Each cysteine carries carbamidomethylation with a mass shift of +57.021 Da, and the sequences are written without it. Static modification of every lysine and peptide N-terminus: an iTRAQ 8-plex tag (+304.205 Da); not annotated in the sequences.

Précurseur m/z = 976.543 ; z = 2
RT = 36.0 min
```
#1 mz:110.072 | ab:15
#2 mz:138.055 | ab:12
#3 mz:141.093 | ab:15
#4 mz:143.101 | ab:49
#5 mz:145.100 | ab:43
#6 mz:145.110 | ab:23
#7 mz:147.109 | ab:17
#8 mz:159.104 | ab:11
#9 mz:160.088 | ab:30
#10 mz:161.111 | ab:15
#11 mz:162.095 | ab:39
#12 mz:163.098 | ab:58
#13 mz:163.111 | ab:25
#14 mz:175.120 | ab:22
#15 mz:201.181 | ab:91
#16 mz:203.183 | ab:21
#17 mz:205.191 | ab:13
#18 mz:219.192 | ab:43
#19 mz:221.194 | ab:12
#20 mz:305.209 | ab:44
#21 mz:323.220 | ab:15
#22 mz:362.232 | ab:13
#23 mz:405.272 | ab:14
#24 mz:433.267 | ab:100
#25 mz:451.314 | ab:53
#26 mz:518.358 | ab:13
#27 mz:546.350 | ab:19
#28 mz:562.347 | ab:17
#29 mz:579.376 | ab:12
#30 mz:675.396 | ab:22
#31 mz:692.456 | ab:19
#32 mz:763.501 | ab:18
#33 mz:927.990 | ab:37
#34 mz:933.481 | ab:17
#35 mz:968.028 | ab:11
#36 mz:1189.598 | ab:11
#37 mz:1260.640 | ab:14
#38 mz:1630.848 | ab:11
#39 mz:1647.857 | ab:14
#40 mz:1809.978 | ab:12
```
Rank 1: QLEEEQQALQK, 99%
Chemical formula: C70[13C]14H142N22[15N]2O28 | Monoisotopic mass: 1951.0836 Da | Cleavages seen: 8 of 10 | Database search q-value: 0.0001 | From protein: Tropomyosin beta chain (TPM2, P07951) | Position in protein: 38-48
Assigned peaks:
```
#1 mz:110.072 | ab:15 | id:n/a
#2 mz:138.055 | ab:12 | id:n/a
#3 mz:141.093 | ab:15 | id:n/a
#4 mz:143.101 | ab:49 | id:n/a
#5 mz:145.100 | ab:43 | id:n/a
#6 mz:145.110 | ab:23 | id:n/a
#7 mz:147.109 | ab:17 | id:n/a
#8 mz:159.104 | ab:11 | id:n/a
#9 mz:160.088 | ab:30 | id:n/a
#10 mz:161.111 | ab:15 | id:n/a
#11 mz:162.095 | ab:39 | id:n/a
#12 mz:163.098 | ab:58 | id:n/a
#13 mz:163.111 | ab:25 | id:n/a
#14 mz:175.120 | ab:22 | id:n/a
#15 mz:201.181 | ab:91 | id:n/a
#16 mz:203.183 | ab:21 | id:n/a
#17 mz:205.191 | ab:13 | id:n/a
#18 mz:219.192 | ab:43 | id:n/a
#19 mz:221.194 | ab:12 | id:n/a
#20 mz:305.209 | ab:44 | id:n/a
#21 mz:323.220 | ab:15 | id:n/a
#22 mz:362.232 | ab:13 | id:n/a
#23 mz:405.272 | ab:14 | id:a1
#24 mz:433.267 | ab:100 | id:b1
#25 mz:451.314 | ab:53 | id:y1
#26 mz:518.358 | ab:13 | id:a2
#27 mz:546.350 | ab:19 | id:b2
#28 mz:562.347 | ab:17 | id:y2-NH3
#29 mz:579.376 | ab:12 | id:y2
#30 mz:675.396 | ab:22 | id:b3
#31 mz:692.456 | ab:19 | id:y3
#32 mz:763.501 | ab:18 | id:y4
#33 mz:927.990 | ab:37 | id:n/a
#34 mz:933.481 | ab:17 | id:b5
#35 mz:968.028 | ab:11 | id:precursor-NH3 2+
#36 mz:1189.598 | ab:11 | id:b7
#37 mz:1260.640 | ab:14 | id:b8
#38 mz:1630.848 | ab:11 | id:n/a
#39 mz:1647.857 | ab:14 | id:n/a
#40 mz:1809.978 | ab:12 | id:n/a
```

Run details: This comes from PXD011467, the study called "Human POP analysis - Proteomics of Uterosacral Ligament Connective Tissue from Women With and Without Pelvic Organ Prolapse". Sample organism: Homo sapiens. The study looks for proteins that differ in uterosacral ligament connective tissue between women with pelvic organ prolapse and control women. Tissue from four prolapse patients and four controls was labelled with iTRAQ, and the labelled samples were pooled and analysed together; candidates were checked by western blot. Conditions of this sample: material: uterosacral ligament connective tissue. enzyme=trypsin. Analysis was carried out on Q Exactive.